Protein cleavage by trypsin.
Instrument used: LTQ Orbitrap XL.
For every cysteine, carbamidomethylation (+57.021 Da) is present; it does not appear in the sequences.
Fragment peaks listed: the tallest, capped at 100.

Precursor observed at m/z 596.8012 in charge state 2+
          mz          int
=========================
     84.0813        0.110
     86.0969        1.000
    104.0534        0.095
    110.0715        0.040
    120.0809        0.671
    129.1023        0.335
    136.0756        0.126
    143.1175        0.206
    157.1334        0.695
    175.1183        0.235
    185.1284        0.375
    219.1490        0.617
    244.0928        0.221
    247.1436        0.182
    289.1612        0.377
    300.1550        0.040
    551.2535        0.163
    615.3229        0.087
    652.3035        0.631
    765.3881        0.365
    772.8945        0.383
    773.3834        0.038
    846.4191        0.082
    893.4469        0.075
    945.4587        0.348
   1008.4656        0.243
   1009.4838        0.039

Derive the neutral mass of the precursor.
1191.588 Da, the result of (m/z minus 1.00728) times 2.

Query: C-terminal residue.
R = arginine.

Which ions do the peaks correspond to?
86.10  imm(L/I)
157.13  a2
120.08  imm(F)
652.30  y5
289.16  y2
185.13  b2
765.39  y6
1008.47  y8
175.12  y1
244.09  internal-DQ
551.25  y4
893.45  y7
300.16  b3

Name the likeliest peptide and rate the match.
ALDQLTFDNR
Posterior probability: 0.99

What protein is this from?
Protein nucleotidyltransferase YdiU (ydiU, Q88CW2), residues 3 to 12.